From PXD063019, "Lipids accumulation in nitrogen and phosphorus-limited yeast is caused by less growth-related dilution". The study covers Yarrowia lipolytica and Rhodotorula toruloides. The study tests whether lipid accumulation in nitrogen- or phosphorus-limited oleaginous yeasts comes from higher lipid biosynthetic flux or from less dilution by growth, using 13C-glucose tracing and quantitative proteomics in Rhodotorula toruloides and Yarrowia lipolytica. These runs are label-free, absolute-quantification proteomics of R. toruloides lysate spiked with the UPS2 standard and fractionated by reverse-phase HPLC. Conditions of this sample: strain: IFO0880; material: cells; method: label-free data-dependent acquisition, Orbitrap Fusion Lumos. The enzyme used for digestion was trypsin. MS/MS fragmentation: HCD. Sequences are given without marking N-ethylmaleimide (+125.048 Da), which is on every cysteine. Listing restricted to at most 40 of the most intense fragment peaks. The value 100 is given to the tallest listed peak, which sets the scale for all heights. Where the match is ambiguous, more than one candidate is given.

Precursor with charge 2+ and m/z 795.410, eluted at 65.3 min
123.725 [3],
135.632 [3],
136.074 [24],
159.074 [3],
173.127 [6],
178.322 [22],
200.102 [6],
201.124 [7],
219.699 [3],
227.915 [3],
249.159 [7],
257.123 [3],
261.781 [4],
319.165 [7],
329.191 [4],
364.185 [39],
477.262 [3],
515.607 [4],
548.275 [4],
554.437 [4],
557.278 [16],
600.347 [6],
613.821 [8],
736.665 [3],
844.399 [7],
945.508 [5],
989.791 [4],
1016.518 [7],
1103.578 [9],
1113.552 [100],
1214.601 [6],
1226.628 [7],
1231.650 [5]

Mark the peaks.
329.19 (y3), 600.35 (y6), 844.40 (y8), 1016.52 (y10), 1113.55 (y11), 557.28 (y11++), 1226.63 (y12), 613.82 (y12++), 201.12 (b2), 364.19 (b3), 477.26 (b4), 1103.58 (b10), 548.28 (y11-H2O++), 173.13 (a2), 159.07 (int. GT), 136.07 (immonium Y)

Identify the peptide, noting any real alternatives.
{"SLYIPTAEDIGTPGR": "99%"}

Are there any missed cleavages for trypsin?
No site was missed.

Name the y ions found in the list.
y3, y6, y8, y10, y11 and y12.

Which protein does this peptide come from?
Alpha-aminoadipate reductase (Rt10032_c12g4814, A0A511KK85, Rhodotorula toruloides), residues 588 to 602 (not unique: other genes encoding it, 2).